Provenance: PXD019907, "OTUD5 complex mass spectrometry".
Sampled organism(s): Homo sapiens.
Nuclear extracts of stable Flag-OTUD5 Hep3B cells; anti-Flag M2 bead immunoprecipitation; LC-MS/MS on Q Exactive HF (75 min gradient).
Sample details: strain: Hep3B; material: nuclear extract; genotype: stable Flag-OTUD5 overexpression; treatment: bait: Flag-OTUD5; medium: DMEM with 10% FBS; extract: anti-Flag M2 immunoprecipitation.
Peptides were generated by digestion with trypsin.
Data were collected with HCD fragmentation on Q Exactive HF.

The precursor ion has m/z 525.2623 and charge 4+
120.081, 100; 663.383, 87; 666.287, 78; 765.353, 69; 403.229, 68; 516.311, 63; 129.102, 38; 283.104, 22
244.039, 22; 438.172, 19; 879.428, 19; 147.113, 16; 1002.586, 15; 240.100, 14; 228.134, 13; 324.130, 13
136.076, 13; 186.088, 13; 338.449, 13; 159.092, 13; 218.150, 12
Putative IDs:
1. GEHNIDVLEGNEQFINAAK | firm
Mods: none; Chemical formula: C90H140N26O32; Theoretical neutral mass: 2097.0127 Da; Bond coverage: 9 of 18; Source protein: Trypsin (P00761); Residues: 59-77; Protein's organism: Sus scrofa; Peptide ends: one end was not made by the enzyme; Order not shown by the fragments: G1-H3, I5-D6, L8-Q13, N16-A17
What each peak is:
120.081, 100 [imm(F)]; 663.383, 87 [y6]; 666.287, 78 [b6]; 765.353, 69 [b7]; 403.229, 68 [y4]; 516.311, 63 [y5]; 129.102, 38 [y1-H2O]; 283.104, 22 [none]
244.039, 22 [none]; 438.172, 19 [b4]; 879.428, 19 [y16-NH3²⁺]; 147.113, 16 [y1]; 1002.586, 15 [none]; 240.100, 14 [none]; 228.134, 13 [int. NI]; 324.130, 13 [b3]
136.076, 13 [none]; 186.088, 13 [int. NA]; 338.449, 13 [none]; 159.092, 13 [none]; 218.150, 12 [y2]